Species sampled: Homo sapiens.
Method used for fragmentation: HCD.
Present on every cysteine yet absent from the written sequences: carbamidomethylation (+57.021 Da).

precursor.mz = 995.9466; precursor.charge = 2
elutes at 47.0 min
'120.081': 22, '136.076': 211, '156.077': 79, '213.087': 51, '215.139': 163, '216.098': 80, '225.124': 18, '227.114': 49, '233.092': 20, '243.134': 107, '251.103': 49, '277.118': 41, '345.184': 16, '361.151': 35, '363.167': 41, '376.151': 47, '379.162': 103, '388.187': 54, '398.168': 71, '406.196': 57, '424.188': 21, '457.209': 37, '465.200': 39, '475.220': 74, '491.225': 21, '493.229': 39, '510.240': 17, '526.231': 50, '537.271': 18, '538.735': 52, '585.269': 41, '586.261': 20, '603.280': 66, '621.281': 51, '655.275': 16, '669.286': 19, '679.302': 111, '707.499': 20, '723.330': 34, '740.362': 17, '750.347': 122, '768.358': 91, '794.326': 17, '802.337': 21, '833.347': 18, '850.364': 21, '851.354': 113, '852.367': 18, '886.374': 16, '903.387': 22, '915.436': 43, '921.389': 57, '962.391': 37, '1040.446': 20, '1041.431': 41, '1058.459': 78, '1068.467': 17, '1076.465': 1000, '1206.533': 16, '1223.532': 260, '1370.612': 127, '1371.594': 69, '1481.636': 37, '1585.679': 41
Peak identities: y1 at 156.08; y2 at 227.11; y4 at 491.23; y6 at 679.30; y7 at 794.33; y8 at 851.35; y10 at 1076.47; y10^2+ at 538.74; y11 at 1223.53; y12 at 1370.61; y14 at 1585.68; b2 at 243.13; b3 at 406.20; b4 at 493.23; b5 at 621.28; b6 at 768.36; b7 at 915.44; y8-H2O at 833.35; y9-NH3 at 962.39; y10-H2O at 1058.46; y13-NH3 at 1481.64; b2-H2O at 225.12; b3-H2O at 388.19; b4-H2O at 475.22; b5-H2O at 603.28; b6-H2O at 750.35; a2 at 215.14; a6 at 740.36; internal-SQ at 216.10; internal-YS-H2O at 233.09; internal-YS at 251.10; internal-YSQ-H2O at 361.15; internal-SQF at 363.17; internal-YSQ at 379.16; internal-PQGD at 398.17; internal-YSQF at 526.23; Imm-F at 120.08; Imm-Y at 136.08
Sequence: EIYSQFFPQGDSTTYAH
Estimated confidence: 99%
Competing matches: none
Monoisotopic mass: 1989.8745 Da
Matched intensity: 83%
Protein match: Kv channel-interacting protein 4 (KCNIP4, Q6PIL6)
Measured neutral mass: 1989.879 Da
Order not fixed by the main ion series: E1-I2, P8-Q9, S12-T13, T14-Y15